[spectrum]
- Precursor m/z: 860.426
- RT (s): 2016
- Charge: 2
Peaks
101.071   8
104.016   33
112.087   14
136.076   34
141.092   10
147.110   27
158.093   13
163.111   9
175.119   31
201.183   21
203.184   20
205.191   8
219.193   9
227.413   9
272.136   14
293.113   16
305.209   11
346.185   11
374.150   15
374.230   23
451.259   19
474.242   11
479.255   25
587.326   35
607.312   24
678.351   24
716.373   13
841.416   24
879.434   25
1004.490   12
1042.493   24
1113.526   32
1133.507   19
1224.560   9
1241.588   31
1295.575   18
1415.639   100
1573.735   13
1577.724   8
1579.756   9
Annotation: 175.119 -> y1, 346.185 -> y3, 474.242 -> y4, 587.326 -> y5, 716.373 -> y6, 879.434 -> y7, 1042.493 -> y8, 1113.526 -> y9, 1241.588 -> y10, 479.255 -> b1, 607.312 -> b2, 678.351 -> b3, 841.416 -> b4, 1004.490 -> b5, 1133.507 -> b6, 158.093 -> y1-NH3, 272.136 -> y2-NH3, 1224.560 -> y10-NH3, 451.259 -> a1, 293.113 -> YE internal, 101.071 -> imm. Q, 112.087 -> imm. R-NH3, 136.076 -> imm. Y, 305.209 -> tag ion
Top candidate: [iTRAQ8plex]-C[Propionamide]QAYYELQGNR [high]
Chemical formula: C67[13C]7H114N21[15N]O23S | Theoretical neutral mass: 1718.8353 Da | Matched intensity: 59% | Bonds covered: 9 of 10 | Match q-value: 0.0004 | Observed mass: 1718.837 Da

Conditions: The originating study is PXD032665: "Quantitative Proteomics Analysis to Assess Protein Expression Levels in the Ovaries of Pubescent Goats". Species sampled: Capra hircus. Recorded for this sample: strain: Anhui white goat; material: ovary; itraq mix: prepubertal and pubertal ovaries. For digestion, trypsin was used. The measurements were made on Q Exactive HF.